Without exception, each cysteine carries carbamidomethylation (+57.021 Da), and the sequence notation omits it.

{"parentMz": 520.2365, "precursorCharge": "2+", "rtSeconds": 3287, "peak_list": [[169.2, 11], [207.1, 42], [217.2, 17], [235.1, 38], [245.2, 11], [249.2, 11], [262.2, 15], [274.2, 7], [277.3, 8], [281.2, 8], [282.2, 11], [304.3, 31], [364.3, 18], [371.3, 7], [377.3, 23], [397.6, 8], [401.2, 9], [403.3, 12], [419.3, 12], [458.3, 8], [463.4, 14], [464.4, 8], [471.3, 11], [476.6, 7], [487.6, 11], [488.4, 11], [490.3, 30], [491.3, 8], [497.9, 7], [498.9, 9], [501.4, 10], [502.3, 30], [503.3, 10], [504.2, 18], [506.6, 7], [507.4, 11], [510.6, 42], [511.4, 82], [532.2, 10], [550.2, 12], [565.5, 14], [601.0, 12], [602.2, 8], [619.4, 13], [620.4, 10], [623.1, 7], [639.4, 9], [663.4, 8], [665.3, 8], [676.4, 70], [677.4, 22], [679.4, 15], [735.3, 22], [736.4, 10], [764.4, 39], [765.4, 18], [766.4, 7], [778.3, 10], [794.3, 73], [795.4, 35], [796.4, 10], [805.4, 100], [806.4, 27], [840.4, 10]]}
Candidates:
#1 SFEGELDSR	near certain
Mods: none
Calculated monoisotopic mass: 1038.4618 Da
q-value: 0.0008
From protein: Cilia-and flagella-associated protein 44 (A0A8W8KXQ6)
Taxon: Magallana gigas
Order not shown by the fragments: S1-F2, S8-R9
Peak annotations:
  207.1 a2
  217.2 b2-H2O
  235.1 b2
  245.2 y2-NH3
  262.2 y2
  364.3 b3
  377.3 y3
  403.3 y7^2+ or b4-H2O
  490.3 y4
  491.3 y4 M+1
  511.4 p-H2O^2+
  532.2 b5-H2O
  550.2 b5
  619.4 y5
  663.4 b6
  676.4 y6
  677.4 y6 M+1
  778.3 b7
  805.4 y7
  806.4 y7 M+1

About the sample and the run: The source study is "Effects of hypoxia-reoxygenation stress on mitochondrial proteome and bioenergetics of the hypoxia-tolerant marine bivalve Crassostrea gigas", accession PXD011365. The sample originates from Magallana gigas. Protein digestion was performed with trypsin. For these spectra the fragmentation method was CID. Fragments were measured at unit resolution, so match them within 0.5 m/z.